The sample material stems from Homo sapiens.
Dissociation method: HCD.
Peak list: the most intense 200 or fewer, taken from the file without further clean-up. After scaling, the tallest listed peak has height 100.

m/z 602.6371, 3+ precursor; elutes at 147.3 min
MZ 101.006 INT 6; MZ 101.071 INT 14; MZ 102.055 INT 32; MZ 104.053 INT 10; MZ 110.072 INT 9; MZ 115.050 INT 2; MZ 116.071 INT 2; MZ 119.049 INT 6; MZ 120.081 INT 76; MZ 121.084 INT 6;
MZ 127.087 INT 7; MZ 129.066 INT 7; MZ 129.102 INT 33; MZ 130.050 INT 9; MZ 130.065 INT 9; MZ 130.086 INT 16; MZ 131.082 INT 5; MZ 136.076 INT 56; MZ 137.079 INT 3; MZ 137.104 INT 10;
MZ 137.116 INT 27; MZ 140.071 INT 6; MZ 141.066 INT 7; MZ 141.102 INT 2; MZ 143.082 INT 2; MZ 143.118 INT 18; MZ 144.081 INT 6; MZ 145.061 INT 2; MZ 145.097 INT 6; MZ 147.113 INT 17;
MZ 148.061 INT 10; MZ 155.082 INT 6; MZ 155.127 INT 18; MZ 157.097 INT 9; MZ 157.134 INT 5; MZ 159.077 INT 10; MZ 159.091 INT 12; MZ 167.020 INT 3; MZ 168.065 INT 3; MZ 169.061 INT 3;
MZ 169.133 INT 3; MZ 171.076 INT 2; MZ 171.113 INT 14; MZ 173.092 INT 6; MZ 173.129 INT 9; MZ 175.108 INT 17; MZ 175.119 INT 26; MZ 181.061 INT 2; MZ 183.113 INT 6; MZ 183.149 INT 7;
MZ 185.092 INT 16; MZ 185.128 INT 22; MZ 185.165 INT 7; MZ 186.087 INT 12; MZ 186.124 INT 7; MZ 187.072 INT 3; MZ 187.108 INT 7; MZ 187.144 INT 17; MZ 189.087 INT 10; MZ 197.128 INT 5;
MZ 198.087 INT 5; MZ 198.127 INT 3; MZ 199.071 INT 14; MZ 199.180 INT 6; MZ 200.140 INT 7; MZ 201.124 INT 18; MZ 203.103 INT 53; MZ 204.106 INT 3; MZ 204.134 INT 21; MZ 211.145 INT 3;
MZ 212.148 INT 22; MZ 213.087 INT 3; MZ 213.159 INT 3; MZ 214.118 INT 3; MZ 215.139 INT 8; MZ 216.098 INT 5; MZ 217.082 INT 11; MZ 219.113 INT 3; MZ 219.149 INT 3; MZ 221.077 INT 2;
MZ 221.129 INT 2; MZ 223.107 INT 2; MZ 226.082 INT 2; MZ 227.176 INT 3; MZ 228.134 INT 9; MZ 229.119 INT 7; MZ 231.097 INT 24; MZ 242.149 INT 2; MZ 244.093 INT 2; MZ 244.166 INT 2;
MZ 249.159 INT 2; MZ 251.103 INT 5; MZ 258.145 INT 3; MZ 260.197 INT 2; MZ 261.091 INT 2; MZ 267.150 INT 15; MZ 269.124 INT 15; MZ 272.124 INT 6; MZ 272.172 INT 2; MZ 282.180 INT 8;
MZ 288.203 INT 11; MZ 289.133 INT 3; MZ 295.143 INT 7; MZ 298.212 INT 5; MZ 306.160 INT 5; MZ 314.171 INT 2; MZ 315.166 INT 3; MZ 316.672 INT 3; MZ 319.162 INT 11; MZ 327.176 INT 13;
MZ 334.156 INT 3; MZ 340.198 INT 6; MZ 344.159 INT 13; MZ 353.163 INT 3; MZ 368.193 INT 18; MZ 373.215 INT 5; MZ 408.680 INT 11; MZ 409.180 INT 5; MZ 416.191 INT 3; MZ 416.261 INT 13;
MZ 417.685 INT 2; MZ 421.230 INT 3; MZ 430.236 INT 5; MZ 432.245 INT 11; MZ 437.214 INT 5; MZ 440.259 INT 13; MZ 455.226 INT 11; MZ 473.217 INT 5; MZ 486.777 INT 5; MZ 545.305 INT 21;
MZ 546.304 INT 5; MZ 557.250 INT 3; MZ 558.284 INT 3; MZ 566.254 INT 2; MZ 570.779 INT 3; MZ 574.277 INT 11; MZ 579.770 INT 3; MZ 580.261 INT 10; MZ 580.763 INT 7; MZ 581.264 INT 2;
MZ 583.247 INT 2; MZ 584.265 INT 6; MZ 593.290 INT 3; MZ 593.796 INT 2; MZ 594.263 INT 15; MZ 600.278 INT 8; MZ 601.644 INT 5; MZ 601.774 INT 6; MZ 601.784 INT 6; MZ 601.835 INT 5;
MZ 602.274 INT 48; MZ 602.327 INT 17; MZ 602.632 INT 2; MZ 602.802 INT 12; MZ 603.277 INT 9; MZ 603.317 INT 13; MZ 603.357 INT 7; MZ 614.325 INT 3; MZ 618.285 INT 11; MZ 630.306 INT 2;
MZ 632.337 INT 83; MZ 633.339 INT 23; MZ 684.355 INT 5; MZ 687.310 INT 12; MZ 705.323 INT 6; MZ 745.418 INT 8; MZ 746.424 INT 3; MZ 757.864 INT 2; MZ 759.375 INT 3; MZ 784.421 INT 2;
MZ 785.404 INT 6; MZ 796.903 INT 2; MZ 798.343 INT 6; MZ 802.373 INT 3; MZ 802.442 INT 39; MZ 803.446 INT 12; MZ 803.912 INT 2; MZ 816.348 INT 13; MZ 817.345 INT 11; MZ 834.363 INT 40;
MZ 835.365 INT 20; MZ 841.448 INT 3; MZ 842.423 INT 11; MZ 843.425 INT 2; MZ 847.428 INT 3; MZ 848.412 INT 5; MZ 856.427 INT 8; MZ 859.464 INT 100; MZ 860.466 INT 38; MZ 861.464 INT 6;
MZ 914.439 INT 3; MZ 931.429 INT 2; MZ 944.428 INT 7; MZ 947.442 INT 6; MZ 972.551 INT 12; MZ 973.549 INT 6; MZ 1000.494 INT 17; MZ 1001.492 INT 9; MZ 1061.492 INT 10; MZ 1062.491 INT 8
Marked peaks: 175.12 = y1, 288.20 = y2, 416.26 = y3, 545.31 = y4, 632.34 = y5, 316.67 = y5^2+, 745.42 = y6, 373.22 = y6^2+, 802.44 = y7, 859.46 = y8, 430.24 = y8^2+, 972.55 = y9, 486.78 = y9^2+, 155.08 = b2, 269.12 = b3, 368.19 = b4, 455.23 = b5, 618.29 = b6, 705.32 = b7, 834.36 = b8, 947.44 = b9, 1061.49 = b11, 614.33 = y5-H2O, 841.45 = y8-H2O, 421.23 = y8-H2O^2+, 437.21 = b5-H2O, 600.28 = b6-H2O, 687.31 = b7-H2O, 816.35 = b8-H2O, 127.09 = a2, 340.20 = a4, 228.13 = internal IGG, 258.15 = internal GLS, 315.17 = internal GGLS, 101.07 = imm(Q), 102.06 = imm(E), 136.08 = imm(Y), 137.08 = imm(Y) iso1, 546.30 = y4 iso1, 633.34 = y5 iso1, 746.42 = y6 iso1, 803.45 = y7 iso1, 817.35 = b8-H2O iso1, 835.37 = b8 iso1, 860.47 = y8 iso1, 861.46 = y8 iso2, 973.55 = y9 iso1, 1062.49 = b11 iso1
Ranking:
1) PGNVSYSEIGGLSEQIR, confident
Theoretical neutral mass: 1804.8955 Da | Protein's organism: Homo sapiens | Observed mass: 1804.889 Da | Residues the ladder does not order: P1-G2